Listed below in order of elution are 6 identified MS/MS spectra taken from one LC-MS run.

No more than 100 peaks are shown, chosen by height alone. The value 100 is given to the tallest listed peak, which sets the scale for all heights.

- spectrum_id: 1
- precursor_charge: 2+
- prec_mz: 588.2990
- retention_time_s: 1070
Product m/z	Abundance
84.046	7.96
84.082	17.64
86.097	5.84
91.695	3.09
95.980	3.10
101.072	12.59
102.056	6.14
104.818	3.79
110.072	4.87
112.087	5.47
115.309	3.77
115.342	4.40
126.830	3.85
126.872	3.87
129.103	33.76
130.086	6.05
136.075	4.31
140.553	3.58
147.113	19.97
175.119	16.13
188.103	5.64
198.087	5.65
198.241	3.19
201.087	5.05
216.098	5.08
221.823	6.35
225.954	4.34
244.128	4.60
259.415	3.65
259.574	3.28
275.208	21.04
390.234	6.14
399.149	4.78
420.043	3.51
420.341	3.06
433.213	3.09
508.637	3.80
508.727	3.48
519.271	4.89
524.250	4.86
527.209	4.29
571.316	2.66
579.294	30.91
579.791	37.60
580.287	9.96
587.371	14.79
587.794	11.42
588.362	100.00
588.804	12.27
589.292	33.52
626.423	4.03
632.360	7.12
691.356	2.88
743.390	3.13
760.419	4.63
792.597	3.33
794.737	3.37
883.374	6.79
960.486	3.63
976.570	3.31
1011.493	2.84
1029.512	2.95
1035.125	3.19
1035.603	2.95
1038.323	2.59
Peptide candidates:
  QSAEQLEDKK	confident
Theoretical neutral mass: 1174.5830 Da; Explained intensity: 46%; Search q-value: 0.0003; Measured neutral mass: 1174.583 Da; Residues the ladder does not order: Q1-S2, A3-E4
Peak labels:
- imm(E-H2O), 84.046
- imm(K-NH3), 84.082
- imm(L/I), 86.097
- a1+, 101.072
- imm(E), 102.056
- y1-H2O+, 129.103
- y1-NH3+, 130.086
- y1+, 147.113
- a2+, 188.103
- b2-H2O+, 198.087
- int. AE, 201.087
- b2+, 216.098
- int. DK, 244.128
- y2+, 275.208
- y3+, 390.234
- b4-NH3+, 399.149
- y4+, 519.271
- b5-NH3+, 527.209
- precursor-H2O++, 579.294
- precursor-H2O++ iso1, 579.791
- y5+, 632.360
- y6-NH3+, 743.390
- y6+, 760.419
- b8-H2O+, 883.374
- y9-H2O+, 1029.512

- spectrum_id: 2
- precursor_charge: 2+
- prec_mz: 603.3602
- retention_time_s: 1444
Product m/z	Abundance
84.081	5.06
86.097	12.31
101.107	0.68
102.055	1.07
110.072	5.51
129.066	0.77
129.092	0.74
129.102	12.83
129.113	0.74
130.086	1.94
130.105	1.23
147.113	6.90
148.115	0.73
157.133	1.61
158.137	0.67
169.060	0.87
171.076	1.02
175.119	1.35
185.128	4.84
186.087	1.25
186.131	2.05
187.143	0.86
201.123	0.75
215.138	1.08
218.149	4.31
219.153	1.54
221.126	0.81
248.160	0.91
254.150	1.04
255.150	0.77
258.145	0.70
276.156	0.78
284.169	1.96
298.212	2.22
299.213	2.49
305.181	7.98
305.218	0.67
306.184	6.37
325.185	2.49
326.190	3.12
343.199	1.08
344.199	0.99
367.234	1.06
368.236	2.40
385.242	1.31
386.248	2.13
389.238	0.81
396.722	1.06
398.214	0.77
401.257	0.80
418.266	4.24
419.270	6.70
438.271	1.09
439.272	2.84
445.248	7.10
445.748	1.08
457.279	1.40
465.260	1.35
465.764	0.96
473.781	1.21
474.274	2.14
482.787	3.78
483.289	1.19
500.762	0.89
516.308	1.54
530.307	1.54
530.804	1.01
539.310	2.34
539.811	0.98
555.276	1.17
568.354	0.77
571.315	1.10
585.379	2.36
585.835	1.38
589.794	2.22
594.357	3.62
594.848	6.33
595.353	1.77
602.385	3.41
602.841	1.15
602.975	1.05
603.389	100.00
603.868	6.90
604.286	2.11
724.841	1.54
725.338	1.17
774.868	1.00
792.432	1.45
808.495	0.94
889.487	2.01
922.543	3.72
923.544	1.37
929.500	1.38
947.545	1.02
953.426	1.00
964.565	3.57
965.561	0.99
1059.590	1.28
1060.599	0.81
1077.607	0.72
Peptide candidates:
  AGIPTRVINHK	confident
Theoretical neutral mass: 1204.7040 Da; Explained intensity: 27%; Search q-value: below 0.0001; Measured neutral mass: 1204.706 Da; Residues the ladder does not order: A1-G2, P4-I8
Peak labels:
- imm(K-NH3), 84.081
- imm(L/I), 86.097
- imm(K), 101.107
- imm(H), 110.072
- b2+, 129.066
- y1-H2O+, 129.102
- imm(R), 129.113
- y1-NH3+, 130.086
- y1-H2O+ iso1, 130.105
- y1+, 147.113
- y1+ iso1, 148.115
- y2+, 284.169
- y3+, 398.214
- y8-H2O++, 473.781
- y8-NH3++, 474.274
- y8++, 482.787
- y8++ iso1, 483.289
- b10++, 530.307
- b10++ iso1, 530.804
- precursor-H2O++, 594.357
- precursor-NH3++, 594.848
- precursor-NH3++ iso1, 595.353
- b8+, 808.495
- b9+, 922.543
- b9+ iso1, 923.544
- y8-NH3+, 947.545
- y8+, 964.565
- y8+ iso1, 965.561
- b10+, 1059.590
- b10+ iso1, 1060.599

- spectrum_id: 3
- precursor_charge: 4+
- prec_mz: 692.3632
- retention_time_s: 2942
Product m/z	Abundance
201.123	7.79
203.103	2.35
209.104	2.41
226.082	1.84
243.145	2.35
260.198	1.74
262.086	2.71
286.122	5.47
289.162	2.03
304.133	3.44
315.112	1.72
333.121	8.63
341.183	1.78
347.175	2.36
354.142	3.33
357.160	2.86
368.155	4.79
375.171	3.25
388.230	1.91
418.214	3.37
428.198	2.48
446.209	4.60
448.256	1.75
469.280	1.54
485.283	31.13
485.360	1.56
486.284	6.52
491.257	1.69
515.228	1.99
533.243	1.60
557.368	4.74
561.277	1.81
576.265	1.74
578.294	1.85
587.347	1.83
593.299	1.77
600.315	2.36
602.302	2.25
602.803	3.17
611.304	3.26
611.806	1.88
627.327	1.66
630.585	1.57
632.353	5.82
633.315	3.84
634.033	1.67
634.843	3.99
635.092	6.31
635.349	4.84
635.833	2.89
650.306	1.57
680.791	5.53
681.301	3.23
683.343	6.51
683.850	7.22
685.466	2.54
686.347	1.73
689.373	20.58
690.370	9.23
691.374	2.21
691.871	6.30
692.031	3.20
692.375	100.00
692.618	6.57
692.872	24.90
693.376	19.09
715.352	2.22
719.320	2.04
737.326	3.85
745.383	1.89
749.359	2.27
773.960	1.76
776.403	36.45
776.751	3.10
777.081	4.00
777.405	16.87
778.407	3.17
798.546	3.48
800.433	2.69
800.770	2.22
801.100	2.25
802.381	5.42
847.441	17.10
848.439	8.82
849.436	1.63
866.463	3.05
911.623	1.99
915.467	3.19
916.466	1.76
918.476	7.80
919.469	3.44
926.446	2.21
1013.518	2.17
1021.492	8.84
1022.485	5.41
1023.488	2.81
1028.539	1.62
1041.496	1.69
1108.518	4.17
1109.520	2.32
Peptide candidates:
  TEHASGIGDHSQHGPGWTLLKPSLIK	fairly confident
Theoretical neutral mass: 2765.4249 Da; Explained intensity: 9%; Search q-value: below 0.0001; Measured neutral mass: 2765.424 Da; Residues the ladder does not order: T1-E2, S5-Q12, H13-T18, P22-L24, I25-K26
Peak labels:
- a2+, 203.103
- y2+, 260.198
- b3+, 368.155
- y5+, 557.368
- y24++++, 634.843
- y24++++ iso1, 635.092
- y6+, 685.466
- y14++, 773.960
- y22+++, 776.751
- y22+++ iso1, 777.081
- y7+, 798.546
- y23+++, 800.433
- y23+++ iso1, 800.770
- y23+++ iso2, 801.100
- y8+, 911.623
- b20++, 1041.496

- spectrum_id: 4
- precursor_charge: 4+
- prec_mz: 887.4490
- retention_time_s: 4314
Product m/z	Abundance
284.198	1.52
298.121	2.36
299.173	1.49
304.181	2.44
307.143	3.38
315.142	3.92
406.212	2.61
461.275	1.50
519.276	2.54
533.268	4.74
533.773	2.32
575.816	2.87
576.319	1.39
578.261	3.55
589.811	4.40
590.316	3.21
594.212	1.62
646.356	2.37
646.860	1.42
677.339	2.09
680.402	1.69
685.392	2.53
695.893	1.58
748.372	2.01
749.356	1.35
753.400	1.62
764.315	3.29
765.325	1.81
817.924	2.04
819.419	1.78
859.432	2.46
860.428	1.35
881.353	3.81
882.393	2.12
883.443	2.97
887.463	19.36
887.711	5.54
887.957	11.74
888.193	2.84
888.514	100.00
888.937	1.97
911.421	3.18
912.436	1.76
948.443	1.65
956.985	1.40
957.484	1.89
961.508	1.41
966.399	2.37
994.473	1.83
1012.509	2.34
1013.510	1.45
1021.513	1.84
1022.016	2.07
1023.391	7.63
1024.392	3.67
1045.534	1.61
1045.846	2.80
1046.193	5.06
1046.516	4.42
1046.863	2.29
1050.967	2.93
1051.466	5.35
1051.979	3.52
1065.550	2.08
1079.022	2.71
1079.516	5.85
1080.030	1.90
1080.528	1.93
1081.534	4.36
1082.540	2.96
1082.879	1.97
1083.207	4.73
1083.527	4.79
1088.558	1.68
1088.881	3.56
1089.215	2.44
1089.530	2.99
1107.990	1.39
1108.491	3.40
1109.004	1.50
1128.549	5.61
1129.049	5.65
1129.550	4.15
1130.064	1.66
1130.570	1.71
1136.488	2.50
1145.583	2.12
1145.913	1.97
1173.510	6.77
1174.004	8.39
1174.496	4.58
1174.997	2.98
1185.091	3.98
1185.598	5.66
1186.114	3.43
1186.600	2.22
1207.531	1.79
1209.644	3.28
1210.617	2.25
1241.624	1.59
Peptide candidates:
  LGIQTDDKGHIIVDEFQNTNVKGIYAVGDVCGK	confident
Theoretical neutral mass: 3545.7824 Da; Explained intensity: 27%; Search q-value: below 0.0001; Measured neutral mass: 3545.767 Da; Residues the ladder does not order: L1-I3, T5-H10, T19-V21, G23-I24, G28-D29, C31-K33
Peak labels:
- b3+, 284.198
- int. GIQ, 299.173
- y3+, 307.143
- y4+, 406.212
- b10++, 533.268
- b10++ iso1, 533.773
- y6+, 578.261
- b11++, 589.811
- b11++ iso1, 590.316
- b12++, 646.356
- b12++ iso1, 646.860
- y7+, 677.339
- b13++, 695.893
- y8+, 748.372
- b14++, 753.400
- b15++, 817.924
- y16++, 819.419
- y17++, 883.443
- y9+, 911.421
- y18++, 956.985
- b26+++, 957.484
- b18++, 1012.509
- y19++, 1021.513
- y19++ iso1, 1022.016
- y29+++, 1045.846
- b10+, 1065.550
- y20++, 1079.022
- y20++ iso1, 1079.516
- y11+, 1081.534
- y11+ iso1, 1082.540
- y30+++, 1088.558
- y21++, 1128.549
- y21++ iso1, 1129.049
- y21++ iso2, 1129.550
- y22++, 1185.091
- y22++ iso1, 1185.598
- y12+, 1209.644
- y23++, 1241.624

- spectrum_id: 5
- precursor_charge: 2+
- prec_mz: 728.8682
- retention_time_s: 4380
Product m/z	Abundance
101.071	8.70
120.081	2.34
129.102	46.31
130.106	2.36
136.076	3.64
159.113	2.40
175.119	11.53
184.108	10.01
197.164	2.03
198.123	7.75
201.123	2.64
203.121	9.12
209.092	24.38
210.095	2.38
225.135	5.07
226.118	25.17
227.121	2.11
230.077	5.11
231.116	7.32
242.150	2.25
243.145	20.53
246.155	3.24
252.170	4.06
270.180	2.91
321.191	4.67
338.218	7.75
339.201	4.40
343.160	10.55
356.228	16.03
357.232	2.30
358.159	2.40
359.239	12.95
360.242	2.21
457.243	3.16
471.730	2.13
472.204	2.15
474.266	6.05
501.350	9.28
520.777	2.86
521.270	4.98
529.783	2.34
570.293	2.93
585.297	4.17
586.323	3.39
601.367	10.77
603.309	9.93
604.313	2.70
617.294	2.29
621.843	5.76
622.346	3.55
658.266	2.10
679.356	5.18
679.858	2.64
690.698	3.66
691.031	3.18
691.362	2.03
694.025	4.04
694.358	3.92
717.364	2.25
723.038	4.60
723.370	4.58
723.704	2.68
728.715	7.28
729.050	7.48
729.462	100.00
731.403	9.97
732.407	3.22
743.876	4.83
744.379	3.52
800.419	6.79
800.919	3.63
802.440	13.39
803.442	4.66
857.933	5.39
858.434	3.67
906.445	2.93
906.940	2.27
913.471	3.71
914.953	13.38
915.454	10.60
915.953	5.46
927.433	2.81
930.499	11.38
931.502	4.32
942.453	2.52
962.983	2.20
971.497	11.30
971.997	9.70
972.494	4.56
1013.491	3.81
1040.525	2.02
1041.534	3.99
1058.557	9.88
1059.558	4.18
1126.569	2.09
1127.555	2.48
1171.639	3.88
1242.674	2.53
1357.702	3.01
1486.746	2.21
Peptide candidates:
  MVVSIGWNPYYK	fairly confident
Theoretical neutral mass: 1455.7221 Da; Explained intensity: 11%; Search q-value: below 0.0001; Measured neutral mass: 1455.722 Da; Residues the ladder does not order: M1-V2, G6-N8, P9-K12
Peak labels:
- y1-H2O+, 129.102
- y1-H2O+ iso1, 130.106
- imm(Y), 136.076
- a2+, 203.121
- b2+, 231.116
- y4+, 570.293
- y7+, 927.433
- y8+, 1040.525
- y9+, 1127.555
Probable second peptide in the scan: NKLNDLEDALQQAKEDLAR, 3+, precursor 728.71. Ions: y1+ 175.119, b2+ 243.145, y2+ 246.155, b3+ 356.228, y3+ 359.239, y4+ 474.266, b5+ 585.297, y5+ 603.309, y6+ 731.403, y7+ 802.440, y8+ 930.499, b8+ 942.453, b9+ 1013.491, y9+ 1058.557, b10+ 1126.569, y10+ 1171.639, y11+ 1242.674, y12+ 1357.702, y13+ 1486.746

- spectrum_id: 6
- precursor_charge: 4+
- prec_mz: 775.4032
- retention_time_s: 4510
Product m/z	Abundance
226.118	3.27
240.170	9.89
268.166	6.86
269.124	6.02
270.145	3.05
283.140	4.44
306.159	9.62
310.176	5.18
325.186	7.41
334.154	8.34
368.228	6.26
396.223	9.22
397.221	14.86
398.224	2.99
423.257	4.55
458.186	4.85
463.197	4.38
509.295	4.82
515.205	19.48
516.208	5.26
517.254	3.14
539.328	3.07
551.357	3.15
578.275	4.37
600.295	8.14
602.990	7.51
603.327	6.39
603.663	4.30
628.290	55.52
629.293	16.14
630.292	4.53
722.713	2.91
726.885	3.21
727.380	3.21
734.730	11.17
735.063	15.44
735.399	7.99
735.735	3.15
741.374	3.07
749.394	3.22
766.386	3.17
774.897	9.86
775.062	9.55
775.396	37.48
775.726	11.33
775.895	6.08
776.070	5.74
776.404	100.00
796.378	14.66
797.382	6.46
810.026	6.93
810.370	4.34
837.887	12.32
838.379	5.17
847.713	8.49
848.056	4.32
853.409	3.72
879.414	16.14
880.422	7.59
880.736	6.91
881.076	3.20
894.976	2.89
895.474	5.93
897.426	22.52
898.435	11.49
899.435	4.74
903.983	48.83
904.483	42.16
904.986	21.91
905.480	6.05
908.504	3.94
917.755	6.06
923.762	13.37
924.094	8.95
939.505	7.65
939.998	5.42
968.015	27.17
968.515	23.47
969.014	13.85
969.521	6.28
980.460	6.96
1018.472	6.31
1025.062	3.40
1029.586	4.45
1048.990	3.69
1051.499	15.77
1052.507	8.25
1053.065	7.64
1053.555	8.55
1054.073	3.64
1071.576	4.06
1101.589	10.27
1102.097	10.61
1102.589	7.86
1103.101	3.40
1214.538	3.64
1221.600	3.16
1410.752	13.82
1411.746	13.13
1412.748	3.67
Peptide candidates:
  (+42.01)-MFHGIPATPGIGAPGNKPELYEEVKLYK	confident
Theoretical neutral mass: 3097.5947 Da; Explained intensity: 62%; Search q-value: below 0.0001; Measured neutral mass: 3097.584 Da; Residues the ladder does not order: M1-H3, P6-A7, P14-K17, P18-L20, E22-V24, Y27-K28
Peak labels:
- int. GAP, 226.118
- int. GIP, 268.166
- int. PGN, 269.124
- int. PAT, 270.145
- int. GAPG, 283.140
- y2+, 310.176
- int. PGIG, 325.186
- int. PGIGA, 396.223
- int. PGNK, 397.221
- int. PGNK iso1, 398.224
- y3+, 423.257
- b3+, 458.186
- b4+, 515.205
- b4+ iso1, 516.208
- b10-H2O++, 517.254
- y4+, 551.357
- a5+, 600.295
- y15+++, 602.990
- y15+++ iso1, 603.327
- y15+++ iso2, 603.663
- b5+, 628.290
- b5+ iso1, 629.293
- b5+ iso2, 630.292
- y20+++, 734.730
- y20+++ iso1, 735.063
- y20+++ iso2, 735.399
- y20+++ iso3, 735.735
- b7+, 796.378
- b7+ iso1, 797.382
- b8-H2O+, 879.414
- b8-H2O+ iso1, 880.422
- y15-H2O++, 894.976
- y15-NH3++, 895.474
- b8+, 897.426
- b8+ iso1, 898.435
- b8+ iso2, 899.435
- y15++, 903.983
- y15++ iso1, 904.483
- y15++ iso2, 904.986
- y15++ iso3, 905.480
- y7+, 908.504
- y16++, 939.505
- y17++, 968.015
- y17++ iso1, 968.515
- y17++ iso2, 969.014
- y17++ iso3, 969.521
- b10+, 1051.499
- b10+ iso1, 1052.507
- y19++, 1053.065
- y8+, 1071.576
- y20++, 1101.589
- y20++ iso1, 1102.097
- y20++ iso2, 1102.589
- b12+, 1221.600
- y11+, 1410.752
- y11+ iso1, 1411.746
- y11+ iso2, 1412.748

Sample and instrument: Source organism: Homo sapiens. GFP-Trap pull-down from transfected HEK293 lysates, on-bead trypsin/LysC digestion, C18 StageTip desalting; nanoLC (50 cm C18, 91 min gradient) on Q Exactive HF-X, data-dependent top-20 HCD, label-free quantification. Conditions of this sample: strain: HEK293; material: cell lysate; extract: GFP-Trap affinity pull-down. Protein cleavage by trypsin. Spectra from Q Exactive HF-X, fragmentation method HCD.